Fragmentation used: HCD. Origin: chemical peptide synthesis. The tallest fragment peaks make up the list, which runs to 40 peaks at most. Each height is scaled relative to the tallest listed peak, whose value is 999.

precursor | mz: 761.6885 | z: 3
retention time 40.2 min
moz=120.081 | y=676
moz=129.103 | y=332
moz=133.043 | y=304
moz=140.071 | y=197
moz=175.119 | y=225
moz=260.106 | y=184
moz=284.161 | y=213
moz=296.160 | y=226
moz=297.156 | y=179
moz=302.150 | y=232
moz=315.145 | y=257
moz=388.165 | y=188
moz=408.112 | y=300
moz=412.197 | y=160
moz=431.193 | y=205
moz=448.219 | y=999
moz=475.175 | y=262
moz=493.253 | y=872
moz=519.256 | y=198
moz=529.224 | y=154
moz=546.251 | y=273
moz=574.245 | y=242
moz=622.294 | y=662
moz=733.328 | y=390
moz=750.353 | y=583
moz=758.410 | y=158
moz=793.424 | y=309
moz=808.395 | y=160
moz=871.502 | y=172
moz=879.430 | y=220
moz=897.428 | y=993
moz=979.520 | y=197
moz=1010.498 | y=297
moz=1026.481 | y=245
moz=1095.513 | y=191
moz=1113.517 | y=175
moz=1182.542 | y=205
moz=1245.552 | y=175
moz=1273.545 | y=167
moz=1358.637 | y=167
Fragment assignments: y(1) 175.12 | y(5) 493.25 | y(6) 622.29 | y(7) 750.35 | y(9) 1010.50 | b(9) 1026.48 | b(10) 1113.52 | b(11) 1273.55 | y(7)-NH3 733.33 | b(7)-H2O 808.40 | b(8)-H2O 879.43 | b(10)-H2O 1095.51 | a(11) 1245.55 | imm. F 120.08 | imm. C(cam) 133.04
Possible sequences:
#1 ENSPREIAESC(cam)LFQEGGFGR, probability 90%
Modifications: carbamidomethylation on C11 | Calculated monoisotopic mass: 2282.0386 Da | Precursor error: +2.2 ppm | Order not shown by the fragments: E1-E9, L12-F13, G16-G19